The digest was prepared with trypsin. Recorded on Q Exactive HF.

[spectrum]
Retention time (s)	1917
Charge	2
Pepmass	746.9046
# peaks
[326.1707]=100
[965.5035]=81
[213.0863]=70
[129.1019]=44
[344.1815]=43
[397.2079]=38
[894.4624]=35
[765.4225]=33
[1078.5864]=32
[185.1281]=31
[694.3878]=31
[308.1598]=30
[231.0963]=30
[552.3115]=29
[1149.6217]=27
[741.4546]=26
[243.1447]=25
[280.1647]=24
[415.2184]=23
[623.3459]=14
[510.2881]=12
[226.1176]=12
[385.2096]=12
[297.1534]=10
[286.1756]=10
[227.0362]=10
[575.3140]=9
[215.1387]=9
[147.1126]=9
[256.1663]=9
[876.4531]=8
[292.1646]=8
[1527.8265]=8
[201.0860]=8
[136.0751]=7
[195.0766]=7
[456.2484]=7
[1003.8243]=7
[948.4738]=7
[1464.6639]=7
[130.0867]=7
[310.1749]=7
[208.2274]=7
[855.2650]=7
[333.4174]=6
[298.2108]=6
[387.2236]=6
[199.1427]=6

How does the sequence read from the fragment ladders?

Converting the precursor at m/z 746.9046 (2+) to neutral mass gives 1491.795 Da.

y series, reading in from the C-terminus, initial value water plus a proton (19.018):
y1 147.1126: +128.0948 = K
y2 310.1749: +163.0623 = Y
y4 552.3115: +242.1366 = a gap that could be E + L/I, or K + N
y5 623.3459: +71.0344 = A
y6 694.3878: +71.0419 = A
y7 765.4225: +71.0347 = A
y8 894.4624: +129.0399 = E
y9 965.5035: +71.0411 = A
y10 1078.5864: +113.0829 = L/I
y11 1149.6217: +71.0353 = A
Remainder from the last y ion to MH+: 343.18 = residues left unassigned

In the b series, reading runs from the N-terminus and begins at a proton (1.007):
b2 231.0963: +230.0890 = a gap that could be E + T, or M + V
b3 344.1815: +113.0852 = L/I
b4 415.2184: +71.0369 = A

These steps get as far as <230.0890>LALAEAAA<242.1366>YK, leaving the gaps open. I and L are not distinguished.

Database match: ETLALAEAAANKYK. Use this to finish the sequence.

The gap of 230.0890 is ET, calculated 230.090.
The gap of 242.1366 is NK, calculated 242.138.
Its calculated mass is 1491.793 Da, and the precursor gives 1491.795.

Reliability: almost certain, 99%
Peak annotations:
* 129.1019 = y1-H2O
* 130.0867 = y1-NH3
* 136.0751 = Y immonium
* 147.1126 = y1
* 185.1281 = internal-LA
* 201.0860 = internal-AE
* 213.0863 = b2-H2O
* 215.1387 = internal-TL
* 231.0963 = b2
* 243.1447 = internal-NK
* 256.1663 = internal-ALA
* 286.1756 = internal-TLA
* 292.1646 = y2-H2O
* 298.2108 = internal-LAL
* 310.1749 = y2
* 326.1707 = b3-H2O
* 344.1815 = b3
* 385.2096 = internal-ALAE
* 387.2236 = a4
* 397.2079 = b4-H2O
* 415.2184 = b4
* 510.2881 = b5-H2O
* 552.3115 = y4
* 575.3140 = y11++
* 623.3459 = y5
* 694.3878 = y6
* 765.4225 = y7
* 876.4531 = y8-H2O
* 894.4624 = y8
* 948.4738 = y9-NH3
* 965.5035 = y9
* 1078.5864 = y10
* 1149.6217 = y11